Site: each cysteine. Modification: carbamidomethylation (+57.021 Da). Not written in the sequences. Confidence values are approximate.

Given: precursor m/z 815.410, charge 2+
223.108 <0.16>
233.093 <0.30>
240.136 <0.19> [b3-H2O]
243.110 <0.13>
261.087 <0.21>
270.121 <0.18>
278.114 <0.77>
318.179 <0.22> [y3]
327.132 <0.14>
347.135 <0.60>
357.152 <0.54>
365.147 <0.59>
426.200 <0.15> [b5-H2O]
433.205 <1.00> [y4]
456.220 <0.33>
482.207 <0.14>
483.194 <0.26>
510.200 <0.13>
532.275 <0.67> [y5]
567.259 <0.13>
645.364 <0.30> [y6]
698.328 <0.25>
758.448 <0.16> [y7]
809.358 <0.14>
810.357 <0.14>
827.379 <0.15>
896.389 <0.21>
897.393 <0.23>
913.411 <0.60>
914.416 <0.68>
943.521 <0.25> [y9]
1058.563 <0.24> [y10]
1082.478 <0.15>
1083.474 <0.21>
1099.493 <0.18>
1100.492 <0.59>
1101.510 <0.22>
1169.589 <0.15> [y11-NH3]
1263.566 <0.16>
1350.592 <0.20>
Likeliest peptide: GTVDAQDGQLIVN[Deamidated]GNK
ID confidence: 0.85
Close rivals: none close
Elemental formula: C67H112N20O27; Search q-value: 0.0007; Organism: Galleria mellonella; Precursor neutral mass: 1628.805 Da; Order taken from the database: G1-Q6, G8-Q9, G14-K16

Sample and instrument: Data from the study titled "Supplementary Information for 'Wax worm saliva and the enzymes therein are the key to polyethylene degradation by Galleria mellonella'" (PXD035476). Organism: Galleria mellonella. Recorded for this sample: material: saliva; time: larva; medium: beeswax. The sample was digested using trypsin. Spectrometer: Q Exactive HF.